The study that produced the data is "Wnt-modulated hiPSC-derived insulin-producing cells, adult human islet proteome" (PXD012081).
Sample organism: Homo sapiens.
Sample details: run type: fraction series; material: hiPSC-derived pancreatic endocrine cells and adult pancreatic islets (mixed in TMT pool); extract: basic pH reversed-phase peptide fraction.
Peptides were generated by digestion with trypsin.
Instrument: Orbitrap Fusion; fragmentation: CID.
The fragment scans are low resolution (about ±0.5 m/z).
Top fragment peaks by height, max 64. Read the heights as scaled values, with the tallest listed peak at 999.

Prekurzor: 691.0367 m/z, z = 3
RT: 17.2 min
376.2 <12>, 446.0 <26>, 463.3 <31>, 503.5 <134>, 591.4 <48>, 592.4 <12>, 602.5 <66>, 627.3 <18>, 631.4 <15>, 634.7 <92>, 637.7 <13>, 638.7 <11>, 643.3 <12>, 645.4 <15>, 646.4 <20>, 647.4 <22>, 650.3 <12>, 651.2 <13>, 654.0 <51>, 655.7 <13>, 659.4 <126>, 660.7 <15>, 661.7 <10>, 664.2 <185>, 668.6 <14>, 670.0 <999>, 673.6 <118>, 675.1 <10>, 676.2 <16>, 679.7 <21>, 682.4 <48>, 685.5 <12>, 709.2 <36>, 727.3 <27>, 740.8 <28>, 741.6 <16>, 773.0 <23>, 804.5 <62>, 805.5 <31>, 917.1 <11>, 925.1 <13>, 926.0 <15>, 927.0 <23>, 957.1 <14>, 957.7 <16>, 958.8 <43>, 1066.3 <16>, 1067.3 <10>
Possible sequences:
#1 (+229.16)-SK(+229.16)SEDM(+15.99)DNVQSK(+229.16) (prob. 99%)
PTMs: a TMT 6/10/11-plex tag on the N-terminus, a TMT 6/10/11-plex tag on K2, oxidation on M6 and a TMT 6/10/11-plex tag on K12; Molecular formula: C77[13C]12H150N19[15N]3O31S; Theoretical neutral mass: 2070.0872 Da; Precursor error: +0.5 ppm; Backbone bonds with an ion: 5 of 11; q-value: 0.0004; From protein: Activating transcription factor 7-interacting protein 1 (ATF7IP, Q6VMQ6); Residues: 557-568
Annotated peaks: 503.5: b5^2; 673.6: y4-17; 634.7: b7^2; 804.5: y5; 682.4: b8-18^2; 463.3: y2; 805.5: y5 13C; 740.8: b9^2; 446.0: b4^2